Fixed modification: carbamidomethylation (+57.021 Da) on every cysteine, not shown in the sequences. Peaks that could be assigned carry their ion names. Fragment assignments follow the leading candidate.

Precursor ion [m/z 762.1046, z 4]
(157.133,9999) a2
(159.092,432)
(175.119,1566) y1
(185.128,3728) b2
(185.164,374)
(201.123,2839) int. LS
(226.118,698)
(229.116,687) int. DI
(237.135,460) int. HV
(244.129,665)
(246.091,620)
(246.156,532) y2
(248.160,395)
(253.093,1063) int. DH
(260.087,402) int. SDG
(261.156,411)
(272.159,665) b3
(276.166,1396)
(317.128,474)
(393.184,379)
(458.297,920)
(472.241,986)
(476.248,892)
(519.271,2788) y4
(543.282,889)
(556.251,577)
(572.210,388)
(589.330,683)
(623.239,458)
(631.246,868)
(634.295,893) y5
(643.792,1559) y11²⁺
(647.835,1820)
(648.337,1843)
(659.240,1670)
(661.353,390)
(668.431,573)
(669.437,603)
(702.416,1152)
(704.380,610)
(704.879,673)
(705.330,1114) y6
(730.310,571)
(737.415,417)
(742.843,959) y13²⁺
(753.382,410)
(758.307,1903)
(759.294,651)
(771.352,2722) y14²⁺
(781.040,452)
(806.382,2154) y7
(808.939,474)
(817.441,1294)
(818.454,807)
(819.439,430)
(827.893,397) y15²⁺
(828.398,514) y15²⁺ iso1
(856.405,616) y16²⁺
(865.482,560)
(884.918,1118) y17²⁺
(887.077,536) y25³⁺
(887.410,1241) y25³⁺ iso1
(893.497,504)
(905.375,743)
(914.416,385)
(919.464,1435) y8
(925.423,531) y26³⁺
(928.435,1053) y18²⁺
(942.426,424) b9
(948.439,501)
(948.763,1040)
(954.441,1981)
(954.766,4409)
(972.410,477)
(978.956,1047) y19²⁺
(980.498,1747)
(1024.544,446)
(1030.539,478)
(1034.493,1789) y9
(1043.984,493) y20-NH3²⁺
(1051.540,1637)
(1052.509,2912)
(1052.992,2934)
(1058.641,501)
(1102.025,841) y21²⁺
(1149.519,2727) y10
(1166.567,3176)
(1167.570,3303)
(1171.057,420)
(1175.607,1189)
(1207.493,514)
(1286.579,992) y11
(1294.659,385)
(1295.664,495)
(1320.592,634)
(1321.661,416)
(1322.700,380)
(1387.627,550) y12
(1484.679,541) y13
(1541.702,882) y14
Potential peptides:
- ALSDGFDHVFTSGGIGPTHDDITADCIAR 99%
Elemental formula: C130H197N37O46S
Explained intensity: 46%
Bond coverage: 23 of 28
Protein's organism: Ruegeria pomeroyi
Precursor neutral mass: 3044.389 Da

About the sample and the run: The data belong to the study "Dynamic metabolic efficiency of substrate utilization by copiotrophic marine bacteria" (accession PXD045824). The study covers Alteromonas macleodii and Ruegeria pomeroyi DSS-3. Conditions of this sample: strain: DSS-3; material: cells; medium: glucose + acetate. Proteins were proteolysed with trypsin. Acquisition was done on Orbitrap Fusion.